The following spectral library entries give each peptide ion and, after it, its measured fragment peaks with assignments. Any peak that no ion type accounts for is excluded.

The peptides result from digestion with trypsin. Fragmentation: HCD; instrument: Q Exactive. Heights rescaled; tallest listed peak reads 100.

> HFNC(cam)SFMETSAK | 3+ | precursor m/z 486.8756
102.055 5 E immonium
104.053 27 M immonium
110.072 31 H immonium
120.081 100 F immonium
129.102 25 y1-H2O
130.086 9 y1-NH3
133.043 9 C(cam) immonium
147.113 22 y1
201.123 4 y2-NH3
218.150 13 y2
233.095 5 int ME-CO
257.139 12 a2
261.093 9 int ME
285.135 29 b2
305.183 20 y3
362.136 3 int MET
381.167 24 b3-H2O
399.179 14 b3
406.230 28 y4
517.261 14 y5-H2O
535.271 34 y5
559.210 16 b4
628.230 21 b5-H2O
646.240 18 b5
648.300 5 y6-H2O
666.313 51 y6
775.300 4 b6-H2O
776.290 3 b6-NH3
793.308 7 b6
813.383 22 y7
Reliability: high, 99%

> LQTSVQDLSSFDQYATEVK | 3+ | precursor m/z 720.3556
101.072 21 Q immonium
120.081 100 F immonium
130.087 27 y1-NH3
136.076 29 Y immonium
147.113 37 y1
225.124 20 b2-NH3
242.150 57 b2
246.181 44 y2
350.133 17 int SFD
412.220 19 b4-H2O
476.271 35 y4
511.287 33 b5-H2O
547.307 50 y5
710.370 61 y6
772.381 66 b7
821.403 21 y7-NH3
838.419 42 y7
953.455 71 y8
1100.519 43 y9
1187.549 47 y10
1274.584 43 y11
Reliability: high, 99%

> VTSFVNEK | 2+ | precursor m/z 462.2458
102.055 18 E immonium
120.081 16 F immonium
129.102 23 y1-H2O
130.086 9 y1-NH3
147.113 14 y1
173.129 77 a2
183.113 21 b2-H2O
201.123 71 b2
258.146 8 y2-H2O
260.163 3 a3
270.145 4 b3-H2O
276.156 9 y2
318.145 10 int TSF-H2O
334.178 5 int SFV
336.159 4 int TSF
343.162 8 int VNE
373.168 18 y3-NH3
390.198 51 y3
448.217 6 int SFVN
472.242 6 y4-NH3
489.268 41 y4
648.341 3 b6
705.355 5 y6-H2O
723.368 100 y6
806.404 5 y7-H2O
824.415 61 y7
Reliability: high, 99%

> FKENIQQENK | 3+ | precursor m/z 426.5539
101.071 27 Q immonium
102.056 10 E immonium
120.081 81 F immonium
129.102 100 y1-H2O
130.086 11 y1-NH3
147.112 22 y1
226.083 12 int EN-H2O
244.092 13 int EN
244.129 14 y2-NH3
261.155 38 y2
276.172 13 b2
372.188 22 y3-H2O
380.209 8 y6²⁺
390.199 10 y3
405.212 14 b3
500.246 22 y4-H2O
501.232 35 y4-NH3
518.258 15 y4
519.255 44 b4
629.291 49 y5-NH3
632.335 8 b5
646.307 9 y5
Reliability: high, 99%